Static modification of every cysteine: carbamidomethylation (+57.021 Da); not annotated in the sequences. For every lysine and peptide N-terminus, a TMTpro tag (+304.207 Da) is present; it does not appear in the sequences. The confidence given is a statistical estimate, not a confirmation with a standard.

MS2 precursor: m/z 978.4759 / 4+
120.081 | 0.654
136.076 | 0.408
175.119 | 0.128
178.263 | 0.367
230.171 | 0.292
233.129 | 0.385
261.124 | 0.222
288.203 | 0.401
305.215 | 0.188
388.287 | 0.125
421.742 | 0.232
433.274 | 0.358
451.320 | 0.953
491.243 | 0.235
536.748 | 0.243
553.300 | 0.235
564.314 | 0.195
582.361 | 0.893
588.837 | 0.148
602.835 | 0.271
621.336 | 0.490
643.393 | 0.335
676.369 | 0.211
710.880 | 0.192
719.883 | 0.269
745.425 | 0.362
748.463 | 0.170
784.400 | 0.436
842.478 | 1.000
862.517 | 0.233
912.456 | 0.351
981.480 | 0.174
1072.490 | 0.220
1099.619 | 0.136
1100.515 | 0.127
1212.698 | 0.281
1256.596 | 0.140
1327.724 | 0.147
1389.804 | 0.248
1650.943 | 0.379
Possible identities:
- QMGYQCFVSFFDLRDPSQIDSNEPYMK [90%]
Modifications: only the fixed ones; Intensity explained: 57%; Protein: Eukaryotic translation initiation factor 3 subunit I (Eif3i, Q9QZD9); Protein positions: 115-141; Protein's organism: Mus musculus; Precursor neutral mass: 3909.874 Da; Residues whose order the peaks leave open: F7-E23
Fragment assignments: y1 at 451.320, y2 at 582.361, y3 at 745.425, y4 at 842.478, y4++ at 421.742, b1 at 433.274, b2 at 564.314, b3 at 621.336, b4 at 784.400, b5 at 912.456, b6 at 1072.490, int(PY-CO) at 233.129, int(PY) at 261.124, immonium F at 120.081, immonium Y at 136.076, cleaved tag at 305.215

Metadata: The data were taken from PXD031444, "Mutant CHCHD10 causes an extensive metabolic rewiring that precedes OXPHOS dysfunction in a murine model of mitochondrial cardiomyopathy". Species sampled: Mus musculus. Enzyme used for proteolysis: trypsin. Fragmentation was carried out by HCD, with Orbitrap Fusion Lumos as the instrument.